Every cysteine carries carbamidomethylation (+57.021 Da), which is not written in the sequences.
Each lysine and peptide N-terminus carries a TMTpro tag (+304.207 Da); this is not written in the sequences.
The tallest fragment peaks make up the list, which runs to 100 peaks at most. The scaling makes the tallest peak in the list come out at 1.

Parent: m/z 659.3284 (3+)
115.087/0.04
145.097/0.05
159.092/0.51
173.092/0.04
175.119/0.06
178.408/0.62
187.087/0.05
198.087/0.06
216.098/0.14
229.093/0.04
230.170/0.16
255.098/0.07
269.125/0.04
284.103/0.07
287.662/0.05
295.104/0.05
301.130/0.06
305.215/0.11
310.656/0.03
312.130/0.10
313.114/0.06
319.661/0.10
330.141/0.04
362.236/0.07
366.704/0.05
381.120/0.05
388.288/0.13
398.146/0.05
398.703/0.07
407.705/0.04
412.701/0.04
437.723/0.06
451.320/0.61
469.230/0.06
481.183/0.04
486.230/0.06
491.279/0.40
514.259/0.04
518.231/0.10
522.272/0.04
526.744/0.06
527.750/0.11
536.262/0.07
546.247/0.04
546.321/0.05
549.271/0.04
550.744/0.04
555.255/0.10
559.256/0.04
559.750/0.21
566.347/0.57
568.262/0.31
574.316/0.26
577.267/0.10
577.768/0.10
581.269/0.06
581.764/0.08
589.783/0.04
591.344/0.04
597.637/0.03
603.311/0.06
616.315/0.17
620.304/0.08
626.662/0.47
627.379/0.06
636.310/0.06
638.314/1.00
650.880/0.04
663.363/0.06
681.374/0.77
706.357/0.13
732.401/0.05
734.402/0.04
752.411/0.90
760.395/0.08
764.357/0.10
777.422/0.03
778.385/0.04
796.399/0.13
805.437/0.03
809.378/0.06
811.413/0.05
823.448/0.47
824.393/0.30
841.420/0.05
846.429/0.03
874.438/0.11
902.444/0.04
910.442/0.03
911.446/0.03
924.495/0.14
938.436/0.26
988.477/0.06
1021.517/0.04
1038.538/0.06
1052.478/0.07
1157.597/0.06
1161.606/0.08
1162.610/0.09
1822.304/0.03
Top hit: GEM(ox)WNNTAADDK (very high)
Mods: oxidation on M3
Formula: C71[13C]14H132N18[15N]4O29S
Precursor error: +1.6 ppm
Intensity explained: 59%
Bond coverage: 11 of 11
Neutral mass: 1974.963 Da
Termini: one end was not made by the enzyme
Residues whose order the peaks leave open: none
Peaks accounted for: 638.314 -> b3, 752.411 -> y4, 681.374 -> y3, 451.320 -> y1, 566.347 -> y2, 159.092 -> immonium W, 823.448 -> y5, 491.279 -> b2, 824.393 -> b4, 938.436 -> b5, 574.316 -> b3-CH4SO, 216.098 -> internal NT, 924.495 -> y6, 796.399 -> a4, 874.438 -> b5-CH4SO, 305.215 -> tag ion, 312.130 -> internal NNT-H2O, 620.304 -> b3-H2O, 760.395 -> b4-CH4SO, 362.236 -> b1, 1052.478 -> b6, 301.130 -> internal WN, 198.087 -> internal NT-H2O, 1038.538 -> y7, 988.477 -> b6-CH4SO, 663.363 -> y3-H2O, 145.097 -> internal TA-CO, 229.093 -> internal NN, 173.092 -> internal TA, 734.402 -> y4-H2O, 1021.517 -> y7-NH3, 330.141 -> internal NNT, 911.446 -> a5 M+1, 910.442 -> a5, 805.437 -> y5-H2O

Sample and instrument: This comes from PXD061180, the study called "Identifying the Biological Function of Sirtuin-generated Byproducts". The sample under study is from Homo sapiens. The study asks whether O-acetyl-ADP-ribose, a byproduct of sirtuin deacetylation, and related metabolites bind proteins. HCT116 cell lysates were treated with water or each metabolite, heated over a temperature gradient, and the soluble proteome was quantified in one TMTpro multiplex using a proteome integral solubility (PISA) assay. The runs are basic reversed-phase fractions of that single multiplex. Recorded for this sample: strain: HCT116; material: cell lysate; extract: soluble fraction after 48-58 °C heat gradient; multiplexed treatments: water control, O-acetyl-ADP-ribose, ADP-ribose, nicotinamide, NAD, AMP (1 mM each). Enzyme: trypsin. For these measurements the instrument was Orbitrap Fusion Lumos and fragmentation was done by HCD.